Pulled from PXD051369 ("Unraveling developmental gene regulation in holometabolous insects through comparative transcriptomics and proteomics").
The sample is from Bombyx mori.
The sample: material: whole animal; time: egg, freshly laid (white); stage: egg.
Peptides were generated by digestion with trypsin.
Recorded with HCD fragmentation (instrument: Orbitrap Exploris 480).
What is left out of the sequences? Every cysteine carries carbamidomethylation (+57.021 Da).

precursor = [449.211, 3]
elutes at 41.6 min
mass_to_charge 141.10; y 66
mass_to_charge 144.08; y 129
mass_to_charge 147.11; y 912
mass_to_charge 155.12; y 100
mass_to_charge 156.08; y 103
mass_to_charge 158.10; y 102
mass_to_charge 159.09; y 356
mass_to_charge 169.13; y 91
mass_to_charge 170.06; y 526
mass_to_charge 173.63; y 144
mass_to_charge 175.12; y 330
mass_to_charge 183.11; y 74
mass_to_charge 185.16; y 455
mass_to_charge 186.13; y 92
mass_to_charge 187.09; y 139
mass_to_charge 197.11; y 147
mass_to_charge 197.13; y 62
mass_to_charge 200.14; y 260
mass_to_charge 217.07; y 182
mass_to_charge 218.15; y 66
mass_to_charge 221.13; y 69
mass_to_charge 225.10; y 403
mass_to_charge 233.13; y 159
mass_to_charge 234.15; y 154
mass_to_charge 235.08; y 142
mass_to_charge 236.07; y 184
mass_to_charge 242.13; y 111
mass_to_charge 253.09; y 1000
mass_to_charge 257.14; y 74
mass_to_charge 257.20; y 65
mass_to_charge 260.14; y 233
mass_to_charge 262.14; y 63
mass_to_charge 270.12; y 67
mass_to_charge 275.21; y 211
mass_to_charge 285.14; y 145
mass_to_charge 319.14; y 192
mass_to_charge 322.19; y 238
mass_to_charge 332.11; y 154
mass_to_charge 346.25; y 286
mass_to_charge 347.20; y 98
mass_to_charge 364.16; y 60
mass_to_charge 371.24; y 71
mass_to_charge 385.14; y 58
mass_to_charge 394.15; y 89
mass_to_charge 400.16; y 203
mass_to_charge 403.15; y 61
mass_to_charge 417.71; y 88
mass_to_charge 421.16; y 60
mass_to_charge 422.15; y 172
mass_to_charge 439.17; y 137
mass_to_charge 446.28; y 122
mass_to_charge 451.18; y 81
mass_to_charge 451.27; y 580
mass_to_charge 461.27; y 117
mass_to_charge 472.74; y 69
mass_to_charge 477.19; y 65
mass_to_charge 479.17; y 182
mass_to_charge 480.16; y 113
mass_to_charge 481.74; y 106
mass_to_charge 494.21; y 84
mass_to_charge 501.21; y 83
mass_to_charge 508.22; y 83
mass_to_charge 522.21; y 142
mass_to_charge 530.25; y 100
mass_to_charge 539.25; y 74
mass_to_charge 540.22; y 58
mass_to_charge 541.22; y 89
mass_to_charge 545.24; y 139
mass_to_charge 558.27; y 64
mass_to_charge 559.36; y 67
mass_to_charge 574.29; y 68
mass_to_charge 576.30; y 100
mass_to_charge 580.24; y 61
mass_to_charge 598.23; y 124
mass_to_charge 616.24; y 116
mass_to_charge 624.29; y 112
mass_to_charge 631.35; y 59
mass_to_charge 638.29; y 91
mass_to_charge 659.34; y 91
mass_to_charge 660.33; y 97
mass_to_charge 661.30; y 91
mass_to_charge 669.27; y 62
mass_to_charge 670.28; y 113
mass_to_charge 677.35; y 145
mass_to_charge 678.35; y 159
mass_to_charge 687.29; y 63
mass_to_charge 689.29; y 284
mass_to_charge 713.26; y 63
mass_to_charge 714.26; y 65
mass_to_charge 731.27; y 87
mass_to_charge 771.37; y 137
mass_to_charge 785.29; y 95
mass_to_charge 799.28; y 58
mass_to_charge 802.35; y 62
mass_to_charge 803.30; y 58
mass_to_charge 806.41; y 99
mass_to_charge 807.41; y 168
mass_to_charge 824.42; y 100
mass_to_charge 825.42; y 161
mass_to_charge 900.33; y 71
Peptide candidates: {"T[-18.0106]WDHFTDDAKK": "55%", "TWD[-18.0106]HFTDDAKK": "30%", "something else": "15%"}
The fragments leave the site open.
Protein's organism: Bombyx mori
What each peak is for the first candidate:
  147.11 y1
  275.21 y2
  346.25 y3
  173.63 y3^2
  461.27 y4
  576.30 y5
  677.35 y6
  824.42 y7
  270.12 b2
  385.14 b3
  522.21 b4
  669.27 b5
  257.20 y2-18
  659.34 y6-18
  660.33 y6-17
  806.41 y7-18
  530.25 y9-17^2
  242.13 a2
  494.21 a4
  332.11 internal TDD
  400.16 internal DHF
  403.15 internal TDDA
  501.21 internal DHFT
  159.09 imm W